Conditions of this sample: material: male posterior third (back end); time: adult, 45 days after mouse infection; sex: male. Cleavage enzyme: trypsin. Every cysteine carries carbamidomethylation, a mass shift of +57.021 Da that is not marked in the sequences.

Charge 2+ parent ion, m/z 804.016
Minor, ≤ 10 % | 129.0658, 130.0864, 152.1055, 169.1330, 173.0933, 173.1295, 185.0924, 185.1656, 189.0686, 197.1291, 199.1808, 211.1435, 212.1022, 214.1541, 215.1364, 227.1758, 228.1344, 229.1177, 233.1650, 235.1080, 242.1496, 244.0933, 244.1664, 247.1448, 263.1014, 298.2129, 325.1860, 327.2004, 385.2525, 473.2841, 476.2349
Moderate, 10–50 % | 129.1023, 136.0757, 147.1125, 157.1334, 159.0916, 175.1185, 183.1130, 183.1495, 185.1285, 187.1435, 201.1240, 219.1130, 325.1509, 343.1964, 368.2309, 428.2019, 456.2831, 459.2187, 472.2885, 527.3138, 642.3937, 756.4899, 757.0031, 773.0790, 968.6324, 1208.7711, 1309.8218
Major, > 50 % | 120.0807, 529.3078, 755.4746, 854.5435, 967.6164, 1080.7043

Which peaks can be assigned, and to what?
a2 157.1334
y1 175.1185
int PI-CO 183.1495
int SP 185.0924
b2 185.1285
int IT-CO 187.1435
int IT-H2O 197.1291
int LL-CO 199.1808
int PI 211.1435
int QL-CO 214.1541
int IT 215.1364
int LL 227.1758
int QL 242.1496
b3 298.2129
int ITQ-H2O 325.1860
int ITQ 343.1964
y3-NH3 368.2309
y3 385.2525
int ITQL 456.2831
y4 472.2885
b5 527.3138
y5 529.3078
y6 642.3937
y7 755.4746
y8 854.5435
y9 967.6164
y10 1080.7043
y11 1208.7711
y12 1309.8218

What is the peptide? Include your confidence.
1) LAITQLLVLLGSPIR (firm)

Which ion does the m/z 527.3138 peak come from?
m/z 527.3138 = b5; the first 5 residues (LAITQ), charge 1+.

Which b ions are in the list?
b2, b3 and b5.

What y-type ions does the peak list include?
y1, y3, y4, y5, y6, y7, y8, y9, y10, y11 and y12.